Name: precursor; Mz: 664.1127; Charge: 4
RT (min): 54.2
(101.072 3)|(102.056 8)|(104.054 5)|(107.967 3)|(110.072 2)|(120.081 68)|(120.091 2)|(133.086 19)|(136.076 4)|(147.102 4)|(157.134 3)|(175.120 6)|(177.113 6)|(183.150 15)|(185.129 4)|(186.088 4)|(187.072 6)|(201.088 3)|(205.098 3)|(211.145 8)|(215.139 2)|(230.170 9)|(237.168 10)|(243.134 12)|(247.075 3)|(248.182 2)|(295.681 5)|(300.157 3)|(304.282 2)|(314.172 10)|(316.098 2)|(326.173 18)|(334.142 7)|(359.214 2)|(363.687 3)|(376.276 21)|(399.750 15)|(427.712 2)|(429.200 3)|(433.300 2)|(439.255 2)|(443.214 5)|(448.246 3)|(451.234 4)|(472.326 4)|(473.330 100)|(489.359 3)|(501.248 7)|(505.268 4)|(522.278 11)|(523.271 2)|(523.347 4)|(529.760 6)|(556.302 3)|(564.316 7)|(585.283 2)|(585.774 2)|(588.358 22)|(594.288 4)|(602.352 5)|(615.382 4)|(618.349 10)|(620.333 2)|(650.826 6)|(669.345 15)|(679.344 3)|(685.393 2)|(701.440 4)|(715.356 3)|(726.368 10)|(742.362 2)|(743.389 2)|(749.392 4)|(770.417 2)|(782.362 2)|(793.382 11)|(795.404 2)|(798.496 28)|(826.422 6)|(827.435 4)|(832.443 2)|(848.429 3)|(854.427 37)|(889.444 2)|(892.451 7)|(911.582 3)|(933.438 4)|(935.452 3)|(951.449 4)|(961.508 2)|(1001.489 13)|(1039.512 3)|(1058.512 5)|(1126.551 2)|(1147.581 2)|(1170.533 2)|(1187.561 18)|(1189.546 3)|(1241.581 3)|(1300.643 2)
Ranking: {"(+229.16)-EYFGQFGEIEAIELPIDPK(+229.16)": "99%"}
Mods: a TMT 6/10/11-plex tag on the N-terminus and a TMT 6/10/11-plex tag on K19 | Molecular formula: C119[13C]8H191N23[15N]2O36 | Monoisotopic mass: 2652.4093 Da | Precursor mass error: +4.7 ppm | Matched intensity: 69% | Backbone bonds with an ion: 15 of 18 | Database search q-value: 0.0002 | Neutral mass: 2652.422 Da | Order not fixed by the main ion series: E10-E13
Interpreted peaks: {"y1": 376.28, "y2": 473.33, "y2²⁺": 237.17, "y3": 588.36, "y4": 701.44, "y5": 798.50, "y5²⁺": 399.75, "y6": 911.58, "b1": 359.21, "b2": 522.28, "b3": 669.35, "b4": 726.37, "b5": 854.43, "b6": 1001.49, "b7": 1058.51, "b8": 1187.56, "b9": 1300.64, "b8-NH3": 1170.53, "internal AI-CO": 157.13, "internal LP-CO": 183.15, "internal AI": 185.13, "internal GQ": 186.09, "internal GE": 187.07, "internal EA": 201.09, "internal FG": 205.10, "internal LP": 211.15, "internal EI-CO": 215.14, "internal EI": 243.13, "internal GEI": 300.16, "internal IEA": 314.17, "internal PID": 326.17, "internal FGE": 334.14, "internal GEIE": 429.20, "internal LPID": 439.26, "internal EIEA": 443.21, "Q immonium": 101.07, "E immonium": 102.06, "F immonium": 120.08, "Y immonium": 136.08, "tag ion": 230.17}

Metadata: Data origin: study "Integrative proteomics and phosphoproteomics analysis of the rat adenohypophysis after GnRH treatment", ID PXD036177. Origin (species): Rattus norvegicus. Sample conditions: material: adenohypophysis; multiplexed conditions: negative control and GnRH (gonadorelin) treated. The enzyme used for digestion was trypsin. How were the spectra acquired? On Q Exactive HF, using HCD.